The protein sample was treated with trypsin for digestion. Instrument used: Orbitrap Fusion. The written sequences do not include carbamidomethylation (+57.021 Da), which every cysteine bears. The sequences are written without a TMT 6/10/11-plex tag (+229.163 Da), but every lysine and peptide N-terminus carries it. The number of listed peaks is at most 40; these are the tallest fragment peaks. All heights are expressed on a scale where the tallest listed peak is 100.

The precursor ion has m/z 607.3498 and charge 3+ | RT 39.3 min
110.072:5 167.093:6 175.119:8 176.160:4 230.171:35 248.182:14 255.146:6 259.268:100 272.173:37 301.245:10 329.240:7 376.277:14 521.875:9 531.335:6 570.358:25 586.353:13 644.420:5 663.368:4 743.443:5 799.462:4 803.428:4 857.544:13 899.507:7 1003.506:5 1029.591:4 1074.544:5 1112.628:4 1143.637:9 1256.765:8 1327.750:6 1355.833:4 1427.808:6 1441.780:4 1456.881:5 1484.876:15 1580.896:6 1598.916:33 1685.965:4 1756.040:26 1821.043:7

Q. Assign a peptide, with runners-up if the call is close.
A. VTTLM(+15.99)GDKVEPR - 99%

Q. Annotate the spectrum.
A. y2 at 272.173, tag ion at 230.171, b10-CH4SO at 1484.876, y5 at 857.544, a1 at 301.245, y1 at 175.119, b8-CH4SO at 1256.765, b1 at 329.240, b7-CH4SO at 899.507, b3 at 531.335, y11-CH4SO at 1427.808, y2-NH3 at 255.146, b4 at 644.420, y8-CH4SO at 1112.628, b9-CH4SO at 1355.833, y7 at 1029.591

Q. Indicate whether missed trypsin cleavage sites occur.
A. No cut occurred after K8, so the count is 1.